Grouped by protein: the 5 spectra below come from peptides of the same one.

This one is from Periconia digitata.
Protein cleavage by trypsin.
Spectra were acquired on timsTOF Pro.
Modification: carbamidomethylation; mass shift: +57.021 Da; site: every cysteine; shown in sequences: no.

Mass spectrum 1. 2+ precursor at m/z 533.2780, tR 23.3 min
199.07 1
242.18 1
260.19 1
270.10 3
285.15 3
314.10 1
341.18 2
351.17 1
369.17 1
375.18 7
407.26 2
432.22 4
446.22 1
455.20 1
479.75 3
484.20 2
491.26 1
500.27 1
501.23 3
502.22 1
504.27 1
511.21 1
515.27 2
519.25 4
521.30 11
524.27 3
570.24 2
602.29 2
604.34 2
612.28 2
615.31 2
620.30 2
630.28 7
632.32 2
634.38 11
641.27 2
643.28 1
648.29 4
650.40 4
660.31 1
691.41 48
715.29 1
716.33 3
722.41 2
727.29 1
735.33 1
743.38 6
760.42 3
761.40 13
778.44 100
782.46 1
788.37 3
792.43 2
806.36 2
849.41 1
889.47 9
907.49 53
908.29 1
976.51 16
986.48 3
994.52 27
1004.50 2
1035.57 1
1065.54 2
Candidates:
1. ASESGLNFIK (99%)
Peak labels:
  260.19 y2+
  270.10 b3-H2O+
  285.15 internal GLN
  407.26 y3+
  521.30 y4+
  634.38 y5+
  691.41 y6+
  760.42 y7-H2O+
  778.44 y7+
  806.36 b8+
  889.47 y8-H2O+
  907.49 y8+
  976.51 y9-H2O+
  994.52 y9+

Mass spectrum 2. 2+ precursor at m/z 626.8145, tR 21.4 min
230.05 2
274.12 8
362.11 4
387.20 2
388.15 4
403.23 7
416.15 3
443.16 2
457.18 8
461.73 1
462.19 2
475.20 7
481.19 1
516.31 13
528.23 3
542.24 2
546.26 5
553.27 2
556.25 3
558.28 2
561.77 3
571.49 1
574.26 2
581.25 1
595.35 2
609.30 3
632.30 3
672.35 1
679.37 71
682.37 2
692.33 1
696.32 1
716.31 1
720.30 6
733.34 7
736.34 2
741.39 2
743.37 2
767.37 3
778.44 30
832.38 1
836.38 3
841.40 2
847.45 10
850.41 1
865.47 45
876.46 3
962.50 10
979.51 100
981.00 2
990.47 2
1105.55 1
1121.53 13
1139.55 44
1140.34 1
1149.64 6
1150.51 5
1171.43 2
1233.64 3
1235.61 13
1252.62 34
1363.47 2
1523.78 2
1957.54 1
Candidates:
1. LCNSVYIVER (99%)
Peak labels:
  274.12 b2+
  403.23 y3+
  457.18 b4-H2O+
  475.20 b4+
  516.31 y4+
  556.25 b5-H2O+
  561.77 y9-NH3++
  574.26 b5+
  679.37 y5+
  720.30 b6-NH3+
  778.44 y6+
  850.41 b7+
  865.47 y7+
  962.50 y8-NH3+
  979.51 y8+
  1121.53 y9-H2O+
  1139.55 y9+
  1252.62 p+

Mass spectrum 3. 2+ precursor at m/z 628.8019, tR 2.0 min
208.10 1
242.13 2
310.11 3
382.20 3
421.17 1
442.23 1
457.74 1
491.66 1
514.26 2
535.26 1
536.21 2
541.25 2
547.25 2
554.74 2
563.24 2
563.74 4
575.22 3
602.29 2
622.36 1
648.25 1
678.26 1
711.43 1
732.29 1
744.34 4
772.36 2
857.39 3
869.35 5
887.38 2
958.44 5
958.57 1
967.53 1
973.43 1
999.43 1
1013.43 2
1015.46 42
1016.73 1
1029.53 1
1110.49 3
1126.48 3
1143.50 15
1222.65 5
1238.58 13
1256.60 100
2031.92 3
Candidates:
1. LQGTNMEQAHK (99%)
Peak labels:
  382.20 b4-H2O+
  514.26 b5+
  857.39 y7+
  958.44 y8+
  973.43 b9+
  1015.46 y9+
  1110.49 b10+
  1126.48 y10-NH3+
  1143.50 y10+
  1256.60 p+

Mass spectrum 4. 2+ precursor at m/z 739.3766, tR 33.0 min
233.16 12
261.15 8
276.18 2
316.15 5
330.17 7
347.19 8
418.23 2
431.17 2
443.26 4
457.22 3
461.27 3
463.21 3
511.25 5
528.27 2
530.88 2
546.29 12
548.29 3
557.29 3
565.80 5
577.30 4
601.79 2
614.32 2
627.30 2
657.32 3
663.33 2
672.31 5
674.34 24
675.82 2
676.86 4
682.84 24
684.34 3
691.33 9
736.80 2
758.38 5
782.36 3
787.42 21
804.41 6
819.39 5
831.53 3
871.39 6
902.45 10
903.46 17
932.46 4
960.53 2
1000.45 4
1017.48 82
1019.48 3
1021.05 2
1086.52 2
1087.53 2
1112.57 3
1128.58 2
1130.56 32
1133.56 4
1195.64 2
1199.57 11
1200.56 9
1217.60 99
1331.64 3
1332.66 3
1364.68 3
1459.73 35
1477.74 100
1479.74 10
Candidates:
1. IFSIDDLQQAAEK (99%)
Peak labels:
  233.16 a2+
  261.15 b2+
  316.15 internal SID
  330.17 b3-H2O+
  347.19 y3+
  418.23 y4+
  431.17 internal SIDD
  443.26 b4-H2O+
  461.27 b4+
  528.27 y5-H2O+
  546.29 y5+
  657.32 y6-NH3+
  663.33 a6+
  674.34 y6+
  682.84 y12++
  691.33 b6+
  787.42 y7+
  804.41 b7+
  902.45 y8+
  932.46 b8+
  1000.45 y9-NH3+
  1017.48 y9+
  1112.57 y10-H2O+
  1130.56 y10+
  1199.57 y11-H2O+
  1200.56 y11-NH3+
  1217.60 y11+
  1331.64 b12+
  1364.68 y12+
  1477.74 p+

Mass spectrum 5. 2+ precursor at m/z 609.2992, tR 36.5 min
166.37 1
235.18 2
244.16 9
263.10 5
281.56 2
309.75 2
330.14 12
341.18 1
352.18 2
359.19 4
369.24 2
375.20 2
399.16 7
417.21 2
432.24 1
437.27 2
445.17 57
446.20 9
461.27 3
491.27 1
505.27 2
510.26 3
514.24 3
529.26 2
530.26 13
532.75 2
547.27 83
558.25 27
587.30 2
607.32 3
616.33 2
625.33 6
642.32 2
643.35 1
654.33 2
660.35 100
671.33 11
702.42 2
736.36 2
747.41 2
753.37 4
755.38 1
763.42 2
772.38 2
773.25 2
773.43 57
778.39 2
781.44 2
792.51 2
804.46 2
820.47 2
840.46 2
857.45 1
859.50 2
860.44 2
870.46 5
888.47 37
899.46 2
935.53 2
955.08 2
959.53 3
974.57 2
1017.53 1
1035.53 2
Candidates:
1. (-17.03)-QAFDLITSDPK (99%)
Peak labels:
  244.16 y2+
  263.10 internal FD
  330.14 b3+
  341.18 y3-H2O+
  359.19 y3+
  445.17 b4+
  529.26 y5-H2O+
  530.26 a5+
  547.27 y5+
  558.25 b5+
  660.35 y6+
  671.33 b6+
  772.38 b7+
  773.43 y7+
  870.46 y8-H2O+
  888.47 y8+
  1017.53 y9-H2O+
  1035.53 y9+

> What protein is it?
Succinate--CoA ligase [ADP-forming] subunit beta, mitochondrial (PDIGIT_LOCUS13543, A0A9W4UTC5).

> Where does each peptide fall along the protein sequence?
LCNSVYIVER (131-140), ASESGLNFIK (284-293), QAFDLITSDPK (339-349), LQGTNMEQAHK (388-398), IFSIDDLQQAAEK (407-419).

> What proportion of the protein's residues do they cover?
Coverage by residue: 55 of 443 (12%).